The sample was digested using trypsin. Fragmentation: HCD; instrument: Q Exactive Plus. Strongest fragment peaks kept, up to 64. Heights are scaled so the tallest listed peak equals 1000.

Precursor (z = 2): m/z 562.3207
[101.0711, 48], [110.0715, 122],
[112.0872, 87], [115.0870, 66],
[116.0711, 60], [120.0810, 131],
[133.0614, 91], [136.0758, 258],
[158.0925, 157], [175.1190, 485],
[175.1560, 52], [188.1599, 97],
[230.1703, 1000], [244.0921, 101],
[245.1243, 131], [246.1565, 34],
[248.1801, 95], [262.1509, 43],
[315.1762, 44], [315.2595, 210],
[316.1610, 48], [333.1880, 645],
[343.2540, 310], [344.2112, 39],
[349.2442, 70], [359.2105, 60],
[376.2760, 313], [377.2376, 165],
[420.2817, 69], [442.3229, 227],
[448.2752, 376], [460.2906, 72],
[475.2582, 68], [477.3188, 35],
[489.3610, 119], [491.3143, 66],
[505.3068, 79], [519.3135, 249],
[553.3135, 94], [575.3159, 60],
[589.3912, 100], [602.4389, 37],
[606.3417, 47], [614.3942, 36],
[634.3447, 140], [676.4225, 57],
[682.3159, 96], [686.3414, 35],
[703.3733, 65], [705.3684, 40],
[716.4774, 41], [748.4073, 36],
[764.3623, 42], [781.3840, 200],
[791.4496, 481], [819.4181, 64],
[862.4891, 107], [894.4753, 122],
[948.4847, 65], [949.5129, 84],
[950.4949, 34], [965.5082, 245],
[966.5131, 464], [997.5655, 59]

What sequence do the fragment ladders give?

Charge 2+ and m/z 562.3207 put the neutral mass of the precursor at 1122.627 Da.

y series, read from the C-terminus, starting from water plus a proton (19.018):
y1 175.1190: +156.1012 = R
y2 262.1509: +87.0319 = S
y3 333.1880: +71.0371 = A
y 682.3159: +349.1279 = tentatively W + Y, order unknown
y 781.3840: +99.0681 = V
Interval from the last y ion to the full peptide (MH+): 342.25 = L/I with the terminal +229.16

Beginning at a proton (1.007), read the b ions from the N-terminus:
b1 343.2540: +342.2467 = L/I with the terminal +229.16
b2 442.3229: +99.0689 = V
b3 589.3912: +147.0683 = F
b4 676.4225: +87.0313 = S
b5 791.4496: +115.0271 = D
b6 862.4891: +71.0395 = A
b7 949.5129: +87.0238 = S
Subtract the last b ion from the whole peptide (MH+, less water): 156.11 = R

Match = [TMT6plex]-IVFSDASR, mass (calc.) = 1122.624 Da. Caveat: nothing in these steps tells L from I.

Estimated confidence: very strong, 99%
Labelled peaks: 112.0872 R-NH3 immonium, 120.0810 F immonium, 158.0925 y1-NH3, 175.1190 y1, 230.1703 cleaved tag, 245.1243 y2-NH3, 262.1509 y2, 315.1762 y3-H2O, 315.2595 a1, 316.1610 y3-NH3, 333.1880 y3, 343.2540 b1, 442.3229 b2, 553.3135 precursor-H2O++, 589.3912 b3, 676.4225 b4, 682.3159 y6, 764.3623 y7-NH3, 781.3840 y7, 791.4496 b5, 862.4891 b6, 949.5129 b7